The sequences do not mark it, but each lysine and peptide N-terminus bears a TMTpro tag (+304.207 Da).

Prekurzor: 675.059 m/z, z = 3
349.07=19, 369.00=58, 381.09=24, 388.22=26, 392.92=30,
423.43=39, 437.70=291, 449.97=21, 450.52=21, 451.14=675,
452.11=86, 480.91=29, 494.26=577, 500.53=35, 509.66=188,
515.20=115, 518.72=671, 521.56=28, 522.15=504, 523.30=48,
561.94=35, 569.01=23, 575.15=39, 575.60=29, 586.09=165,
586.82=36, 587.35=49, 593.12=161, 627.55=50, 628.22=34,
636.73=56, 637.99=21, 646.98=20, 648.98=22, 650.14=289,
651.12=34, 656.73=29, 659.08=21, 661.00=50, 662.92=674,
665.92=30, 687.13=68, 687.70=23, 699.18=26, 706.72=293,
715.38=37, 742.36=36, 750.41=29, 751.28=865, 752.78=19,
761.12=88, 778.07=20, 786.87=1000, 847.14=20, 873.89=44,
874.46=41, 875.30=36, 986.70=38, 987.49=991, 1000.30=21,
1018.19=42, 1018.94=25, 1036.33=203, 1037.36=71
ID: AAAENIIPTSTGAAK
ID confidence: almost certain
Formula: C76[13C]14H153N19[15N]4O28; Calculated monoisotopic mass: 2022.1607 Da; Matched intensity: 75%; Neutral mass: 2022.155 Da
Assignments:
349.07=19 n/a, 369.00=58 n/a, 381.09=24 n/a, 388.22=26 n/a, 392.92=30 n/a,
423.43=39 n/a, 437.70=291 b6++, 449.97=21 n/a, 450.52=21 n/a, 451.14=675 y1,
452.11=86 y1 isotope, 480.91=29 n/a, 494.26=577 b7++, 500.53=35 n/a, 509.66=188 y8-H2O++,
515.20=115 n/a, 518.72=671 y8++, 521.56=28 n/a, 522.15=504 y2, 523.30=48 y2 isotope,
561.94=35 n/a, 569.01=23 n/a, 575.15=39 n/a, 575.60=29 n/a, 586.09=165 n/a,
586.82=36 n/a, 587.35=49 n/a, 593.12=161 y3 or b9++, 627.55=50 n/a, 628.22=34 n/a,
636.73=56 n/a, 637.99=21 n/a, 646.98=20 n/a, 648.98=22 n/a, 650.14=289 y4,
651.12=34 y4 isotope, 656.73=29 n/a, 659.08=21 n/a, 661.00=50 n/a, 662.92=674 n/a,
665.92=30 n/a, 687.13=68 n/a, 687.70=23 n/a, 699.18=26 n/a, 706.72=293 b12-H2O++,
715.38=37 n/a, 742.36=36 n/a, 750.41=29 n/a, 751.28=865 y5, 752.78=19 n/a,
761.12=88 b5, 778.07=20 n/a, 786.87=1000 b14++, 847.14=20 n/a, 873.89=44 n/a,
874.46=41 b6, 875.30=36 n/a, 986.70=38 n/a, 987.49=991 b7, 1000.30=21 n/a,
1018.19=42 n/a, 1018.94=25 n/a, 1036.33=203 y8, 1037.36=71 y8 isotope

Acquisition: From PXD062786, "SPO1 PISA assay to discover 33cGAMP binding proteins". This one is from Bacillus phage SPO1. The proteins had been digested by trypsin. How were the spectra acquired? On Orbitrap Eclipse, using CID. The fragment scans are low resolution (about ±0.5 m/z).